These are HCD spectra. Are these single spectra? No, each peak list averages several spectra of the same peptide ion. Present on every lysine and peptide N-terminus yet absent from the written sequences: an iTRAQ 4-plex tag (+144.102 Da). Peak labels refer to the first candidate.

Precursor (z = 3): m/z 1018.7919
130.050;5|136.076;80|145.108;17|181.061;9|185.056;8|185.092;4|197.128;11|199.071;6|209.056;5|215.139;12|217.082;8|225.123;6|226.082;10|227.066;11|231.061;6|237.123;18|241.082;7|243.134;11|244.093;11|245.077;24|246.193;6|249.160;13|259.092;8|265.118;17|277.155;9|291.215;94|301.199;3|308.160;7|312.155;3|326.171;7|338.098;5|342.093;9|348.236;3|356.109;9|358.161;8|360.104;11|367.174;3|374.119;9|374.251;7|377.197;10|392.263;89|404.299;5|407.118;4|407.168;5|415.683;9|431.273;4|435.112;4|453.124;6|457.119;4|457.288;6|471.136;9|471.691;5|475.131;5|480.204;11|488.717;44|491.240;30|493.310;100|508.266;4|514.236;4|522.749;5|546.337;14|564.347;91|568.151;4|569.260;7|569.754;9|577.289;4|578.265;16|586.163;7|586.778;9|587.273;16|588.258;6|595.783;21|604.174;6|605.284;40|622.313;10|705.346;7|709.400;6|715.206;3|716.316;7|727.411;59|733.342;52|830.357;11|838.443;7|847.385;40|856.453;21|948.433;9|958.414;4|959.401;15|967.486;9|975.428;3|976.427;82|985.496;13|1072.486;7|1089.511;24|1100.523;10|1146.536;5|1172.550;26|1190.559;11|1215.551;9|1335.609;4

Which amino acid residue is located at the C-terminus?
The residue is lysine (K).

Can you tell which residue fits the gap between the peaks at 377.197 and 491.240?
That is a gap of 114.043, so it matches asparagine (N) (residue mass 114.043).

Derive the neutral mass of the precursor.
3053.354 Da. Working: subtract the proton mass 1.00728 from the m/z, then multiply by 3.

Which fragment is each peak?
136.076 immonium Y | 145.108 intact tag | 197.128 int IT-H2O | 215.139 int IT | 217.082 int ED-CO | 225.123 int EI-H2O | 226.082 int NE-H2O | 227.066 int ED-H2O | 231.061 int DD | 237.123 int TY-CO | 241.082 int EE-H2O | 243.134 int EI | 244.093 int NE | 245.077 int ED | 249.160 int YL-CO | 259.092 int EE | 265.118 int TY | 277.155 int YL | 291.215 y1 | 342.093 int DED-H2O | 356.109 int EDE-H2O | 358.161 int LED | 360.104 int DED | 374.119 int EDE | 374.251 y2-H2O | 377.197 b2 | 392.263 y2 | 475.131 int DEDD | 491.240 b3 | 493.310 y3 | 546.337 y4-H2O | 564.347 y4 | 577.289 a4 | 587.273 b4-H2O | 588.258 b4-NH3 | 605.284 b4 | 705.346 a5 | 709.400 y5-H2O | 716.316 b5-NH3 | 727.411 y5 | 733.342 b5 | 830.357 b6-NH3 | 838.443 y6-H2O | 847.385 b6 | 856.453 y6 | 948.433 a7 | 958.414 b7-H2O | 959.401 b7-NH3 | 967.486 y7-H2O | 976.427 b7 | 985.496 y7 | 1072.486 b8-NH3 | 1089.511 b8 | 1100.523 y8 | 1172.550 b9-H2O | 1190.559 b9 | 1215.551 y9 | 1335.609 b10-H2O

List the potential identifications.
TMNNQNEITYLEDEDDEEYATTK
Est. probability: 0.99